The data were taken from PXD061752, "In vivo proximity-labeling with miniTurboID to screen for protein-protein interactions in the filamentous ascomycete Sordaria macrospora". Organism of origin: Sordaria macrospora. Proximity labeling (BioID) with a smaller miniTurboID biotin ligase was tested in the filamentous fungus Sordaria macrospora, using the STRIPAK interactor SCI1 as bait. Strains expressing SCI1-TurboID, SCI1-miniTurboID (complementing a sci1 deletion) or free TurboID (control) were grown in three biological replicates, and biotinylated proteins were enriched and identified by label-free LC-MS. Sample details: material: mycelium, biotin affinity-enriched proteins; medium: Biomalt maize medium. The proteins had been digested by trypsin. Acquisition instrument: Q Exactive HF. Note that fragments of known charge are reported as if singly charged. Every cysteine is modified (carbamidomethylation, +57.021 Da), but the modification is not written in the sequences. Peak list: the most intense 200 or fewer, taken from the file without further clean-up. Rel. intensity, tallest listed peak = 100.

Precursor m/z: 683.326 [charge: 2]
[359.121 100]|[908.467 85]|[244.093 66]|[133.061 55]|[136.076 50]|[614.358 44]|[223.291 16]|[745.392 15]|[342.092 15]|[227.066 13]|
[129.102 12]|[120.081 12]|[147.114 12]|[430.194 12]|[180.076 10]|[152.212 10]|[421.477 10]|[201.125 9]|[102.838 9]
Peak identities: 136.076 [immonium Y] | 227.066 [b2-NH3+] | 244.093 [b2+] | 342.092 [b3-NH3+] | 359.121 [b3+] | 614.358 [y6+] | 745.392 [y7+] | 908.467 [y8+]
Shortlist:
- DQDVYMPTAGLR [90%]
Modifications: none
Calculated mass: 1364.6395 Da
Intensity explained: 70%
Organism: Sordaria macrospora
Measured neutral mass: 1364.637 Da
Order not fixed by the main ion series: D1-Q2, P7-R12